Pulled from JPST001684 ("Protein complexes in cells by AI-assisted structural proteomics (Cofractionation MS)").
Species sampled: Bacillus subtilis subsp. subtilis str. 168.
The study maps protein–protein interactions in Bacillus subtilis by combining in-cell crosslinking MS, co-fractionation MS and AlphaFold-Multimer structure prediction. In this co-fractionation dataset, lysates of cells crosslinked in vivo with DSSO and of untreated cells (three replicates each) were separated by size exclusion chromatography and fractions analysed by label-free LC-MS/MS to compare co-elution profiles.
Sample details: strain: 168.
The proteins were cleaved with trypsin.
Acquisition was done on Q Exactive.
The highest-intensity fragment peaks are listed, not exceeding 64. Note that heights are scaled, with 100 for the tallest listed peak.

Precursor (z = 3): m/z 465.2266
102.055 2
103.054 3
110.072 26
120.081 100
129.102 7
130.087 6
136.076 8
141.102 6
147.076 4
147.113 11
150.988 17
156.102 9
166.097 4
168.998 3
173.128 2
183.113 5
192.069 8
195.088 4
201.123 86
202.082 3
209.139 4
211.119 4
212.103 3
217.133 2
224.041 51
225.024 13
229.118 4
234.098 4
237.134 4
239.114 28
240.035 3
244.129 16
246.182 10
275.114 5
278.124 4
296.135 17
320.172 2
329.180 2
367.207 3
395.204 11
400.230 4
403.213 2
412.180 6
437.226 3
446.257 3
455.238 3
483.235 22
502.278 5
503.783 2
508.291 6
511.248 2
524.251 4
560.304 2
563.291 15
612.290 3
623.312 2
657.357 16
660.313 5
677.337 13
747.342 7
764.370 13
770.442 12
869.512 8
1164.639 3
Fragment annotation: y1 at 147.076; y2 at 244.129; y3 at 400.230; y4 at 563.291; y5 at 677.337; y6 at 764.370; b2 at 239.114; b4 at 483.235; y5-NH3 at 660.313; y6-NH3 at 747.342; b5-H2O at 612.290; a2 at 211.119; a4 at 455.238; internal SN at 202.082; internal YR at 320.172; imm(H) at 110.072; imm(F) at 120.081; imm(Y) at 136.076
Assignment: HTPFFSNYRPQ (0.99)
Modifications: none; Formula: C65H88N18O17; Matched intensity: 41%; Bond coverage: 8 of 10; Termini: one end was not made by the enzyme; Stretches of unproven order: H1-T2, P3-F4